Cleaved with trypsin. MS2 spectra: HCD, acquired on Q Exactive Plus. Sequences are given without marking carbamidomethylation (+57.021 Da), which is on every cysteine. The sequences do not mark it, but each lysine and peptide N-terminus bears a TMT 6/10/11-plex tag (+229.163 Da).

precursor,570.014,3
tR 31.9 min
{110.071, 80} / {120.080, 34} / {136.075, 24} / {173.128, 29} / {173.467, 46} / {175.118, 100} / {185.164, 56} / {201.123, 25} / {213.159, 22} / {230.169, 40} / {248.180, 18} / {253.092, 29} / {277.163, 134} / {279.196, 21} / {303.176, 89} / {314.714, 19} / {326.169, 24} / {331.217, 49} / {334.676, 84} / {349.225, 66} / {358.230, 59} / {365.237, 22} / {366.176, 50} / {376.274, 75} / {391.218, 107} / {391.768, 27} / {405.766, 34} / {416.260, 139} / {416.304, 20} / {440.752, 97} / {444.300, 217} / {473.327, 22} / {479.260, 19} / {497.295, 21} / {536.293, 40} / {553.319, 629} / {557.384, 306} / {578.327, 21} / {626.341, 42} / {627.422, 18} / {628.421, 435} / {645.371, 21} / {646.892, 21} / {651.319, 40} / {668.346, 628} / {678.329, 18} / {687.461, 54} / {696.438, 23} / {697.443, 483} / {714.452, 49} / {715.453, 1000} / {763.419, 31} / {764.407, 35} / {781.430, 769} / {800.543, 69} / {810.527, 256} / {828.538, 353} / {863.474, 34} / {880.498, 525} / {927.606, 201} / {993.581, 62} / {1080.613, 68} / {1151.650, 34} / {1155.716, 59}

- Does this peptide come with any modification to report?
  No, none to report.

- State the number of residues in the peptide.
  Its length is 13 residues.

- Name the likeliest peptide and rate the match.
  TILASIVIDHLQR, almost certain

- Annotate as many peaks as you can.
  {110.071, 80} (imm(H)) / {120.080, 34} (none) / {136.075, 24} (none) / {173.128, 29} (internal SI-CO) / {173.467, 46} (none) / {175.118, 100} (y1) / {185.164, 56} (internal IV-CO) / {201.123, 25} (internal SI) / {213.159, 22} (internal IV) / {230.169, 40} (whole tag) / {248.180, 18} (none) / {253.092, 29} (internal DH) / {277.163, 134} (y4++) / {279.196, 21} (none) / {303.176, 89} (y2) / {314.714, 19} (none) / {326.169, 24} (none) / {331.217, 49} (b1) / {334.676, 84} (y5++) / {349.225, 66} (none) / {358.230, 59} (none) / {365.237, 22} (none) / {366.176, 50} (internal IDH) / {376.274, 75} (none) / {391.218, 107} (y6++) / {391.768, 27} (none) / {405.766, 34} (none) / {416.260, 139} (y3) / {416.304, 20} (a2) / {440.752, 97} (y7++) / {444.300, 217} (b2) / {473.327, 22} (none) / {479.260, 19} (internal IDHL) / {497.295, 21} (y8++) / {536.293, 40} (y4-NH3) / {553.319, 629} (y4) / {557.384, 306} (b3) / {578.327, 21} (none) / {626.341, 42} (none) / {627.422, 18} (none) / {628.421, 435} (b4) / {645.371, 21} (none) / {646.892, 21} (b10++) / {651.319, 40} (y5-NH3) / {668.346, 628} (y5) / {678.329, 18} (none) / {687.461, 54} (a5) / {696.438, 23} (none) / {697.443, 483} (b5-H2O) / {714.452, 49} (none) / {715.453, 1000} (b5) / {763.419, 31} (y6-H2O) / {764.407, 35} (y6-NH3) / {781.430, 769} (y6) / {800.543, 69} (a6) / {810.527, 256} (b6-H2O) / {828.538, 353} (b6) / {863.474, 34} (y7-NH3) / {880.498, 525} (y7) / {927.606, 201} (b7) / {993.581, 62} (y8) / {1080.613, 68} (y9) / {1151.650, 34} (y10) / {1155.716, 59} (b9)

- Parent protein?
  Uncharacterized protein (CTHT_0038930, G0S3U6, Chaetomium thermophilum), residues 135 to 147.